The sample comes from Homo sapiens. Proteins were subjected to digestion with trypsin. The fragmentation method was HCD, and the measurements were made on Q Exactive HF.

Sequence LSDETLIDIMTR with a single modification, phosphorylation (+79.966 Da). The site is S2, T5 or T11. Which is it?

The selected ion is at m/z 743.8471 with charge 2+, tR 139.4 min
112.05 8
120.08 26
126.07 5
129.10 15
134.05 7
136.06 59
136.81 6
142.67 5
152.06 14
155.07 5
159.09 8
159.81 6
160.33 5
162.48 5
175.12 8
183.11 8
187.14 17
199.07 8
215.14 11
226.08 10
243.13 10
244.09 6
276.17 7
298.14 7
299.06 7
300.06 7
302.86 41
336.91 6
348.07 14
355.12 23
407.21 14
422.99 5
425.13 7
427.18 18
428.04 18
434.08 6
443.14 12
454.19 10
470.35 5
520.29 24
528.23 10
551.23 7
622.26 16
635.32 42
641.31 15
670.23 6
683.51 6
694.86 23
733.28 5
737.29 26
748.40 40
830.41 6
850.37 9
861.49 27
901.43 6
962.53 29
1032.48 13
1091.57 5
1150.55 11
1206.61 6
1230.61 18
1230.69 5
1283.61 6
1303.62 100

LS[Phospho]DETLIDIMTR, modified at S2. What is seen for y8 at 962.53, y9 at 1091.57 and y10 at 1206.61 fits S2 and does not fit T5. There is a fit between y5 at 635.32, y6 at 748.40 and y8 at 962.53 and S2, and none between y5 at 635.32, y6 at 748.40 and y8 at 962.53 and T11.

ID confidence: firm
Annotation: y1 175.12, b2-H3PO4 183.11, y2 276.17, b3-H3PO4 298.14, y3 407.21, b4-H3PO4 427.18, y4 520.29, b5-H3PO4 528.23, y5 635.32, b6-H3PO4 641.31, precursor-H3PO4++ 694.86, y6 748.40, y7 861.49, y8 962.53, y9 1091.57, y10 1206.61